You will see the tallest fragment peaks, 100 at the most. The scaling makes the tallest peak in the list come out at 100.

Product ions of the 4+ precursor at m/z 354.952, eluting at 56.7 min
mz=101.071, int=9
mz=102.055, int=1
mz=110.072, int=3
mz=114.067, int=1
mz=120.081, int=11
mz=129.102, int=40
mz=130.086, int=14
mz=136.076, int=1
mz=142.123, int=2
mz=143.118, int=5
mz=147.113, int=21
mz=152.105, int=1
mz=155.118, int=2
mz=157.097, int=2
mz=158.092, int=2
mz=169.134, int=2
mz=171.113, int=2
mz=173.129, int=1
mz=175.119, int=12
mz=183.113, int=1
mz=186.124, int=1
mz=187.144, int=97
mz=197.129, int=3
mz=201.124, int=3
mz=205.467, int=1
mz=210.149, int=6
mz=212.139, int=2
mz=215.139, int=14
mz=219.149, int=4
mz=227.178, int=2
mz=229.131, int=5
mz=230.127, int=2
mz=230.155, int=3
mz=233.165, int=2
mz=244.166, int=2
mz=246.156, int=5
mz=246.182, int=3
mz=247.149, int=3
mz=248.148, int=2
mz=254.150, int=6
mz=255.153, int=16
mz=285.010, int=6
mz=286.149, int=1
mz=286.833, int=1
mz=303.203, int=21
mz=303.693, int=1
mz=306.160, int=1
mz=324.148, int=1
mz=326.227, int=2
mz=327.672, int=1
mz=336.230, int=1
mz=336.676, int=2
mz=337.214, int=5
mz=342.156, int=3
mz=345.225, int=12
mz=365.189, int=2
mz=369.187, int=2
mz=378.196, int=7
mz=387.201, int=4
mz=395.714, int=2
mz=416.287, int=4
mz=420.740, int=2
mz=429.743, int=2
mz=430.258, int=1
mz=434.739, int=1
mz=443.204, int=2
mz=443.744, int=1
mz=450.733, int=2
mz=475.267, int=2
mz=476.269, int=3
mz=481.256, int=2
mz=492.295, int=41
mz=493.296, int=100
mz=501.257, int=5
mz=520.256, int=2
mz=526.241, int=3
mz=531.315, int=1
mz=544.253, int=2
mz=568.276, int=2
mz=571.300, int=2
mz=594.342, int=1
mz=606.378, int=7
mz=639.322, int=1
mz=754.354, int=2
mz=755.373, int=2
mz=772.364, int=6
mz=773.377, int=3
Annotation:
immonium H	110.072
immonium F	120.081
y1-H2O	129.102
y1-NH3	130.086
y1	147.113
y3++	152.105
b2-H2O	212.139
y2	246.182
y3	303.203
b6-H2O++	327.672
b6++	336.676
b7-H2O++	378.196
b7++	387.201
y4	416.287
b8-H2O++	434.739
b8++	443.744
b9++	501.257
y5	531.315
b5	571.300
Best hit: TKGFHTTIDIGVK
Match probability: 0.99
Modifications: none | Cleavages seen: 8 of 12 | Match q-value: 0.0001 | Protein match: Calponin-3 (CNN3, Q15417) | Protein positions: 131-143 | Protein's organism: Homo sapiens | Neutral mass: 1415.779 Da | Residues the ladder does not order: T1-H5

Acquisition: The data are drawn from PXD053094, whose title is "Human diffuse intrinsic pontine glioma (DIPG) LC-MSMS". The sample was sourced from Homo sapiens. Digested with trypsin. The instrument was Q Exactive HF, and the fragmentation method was HCD.